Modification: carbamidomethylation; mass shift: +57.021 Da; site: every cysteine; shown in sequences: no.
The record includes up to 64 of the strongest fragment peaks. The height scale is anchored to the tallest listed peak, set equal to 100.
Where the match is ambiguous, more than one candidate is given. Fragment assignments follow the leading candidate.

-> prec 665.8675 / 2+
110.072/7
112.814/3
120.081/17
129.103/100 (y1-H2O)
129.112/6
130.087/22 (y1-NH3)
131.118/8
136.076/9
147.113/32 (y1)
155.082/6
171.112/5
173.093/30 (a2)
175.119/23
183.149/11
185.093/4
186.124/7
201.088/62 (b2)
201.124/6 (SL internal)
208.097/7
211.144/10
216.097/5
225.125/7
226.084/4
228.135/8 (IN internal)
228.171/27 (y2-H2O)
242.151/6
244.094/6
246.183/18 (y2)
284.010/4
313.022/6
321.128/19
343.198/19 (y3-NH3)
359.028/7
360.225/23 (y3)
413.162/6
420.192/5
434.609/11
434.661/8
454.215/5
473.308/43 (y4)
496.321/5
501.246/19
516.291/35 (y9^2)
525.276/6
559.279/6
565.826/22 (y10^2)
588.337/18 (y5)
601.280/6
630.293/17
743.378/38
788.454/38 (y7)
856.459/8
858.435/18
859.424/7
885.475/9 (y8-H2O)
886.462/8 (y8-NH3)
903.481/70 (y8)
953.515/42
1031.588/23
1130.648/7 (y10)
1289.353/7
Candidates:
  AEVKDSLDINVK [0.99]
Modifications: none
Monoisotopic mass: 1329.7140 Da
Intensity explained: 59%
Bonds covered: 9 of 11
From protein: Endophilin-A3 (SH3GL3, Q99963)
Position in protein: 125-136
Measured neutral mass: 1329.720 Da
Order not fixed by the main ion series: A1-E2, S6-L7

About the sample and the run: organism=Homo sapiens. The experiment used HCD for fragmentation.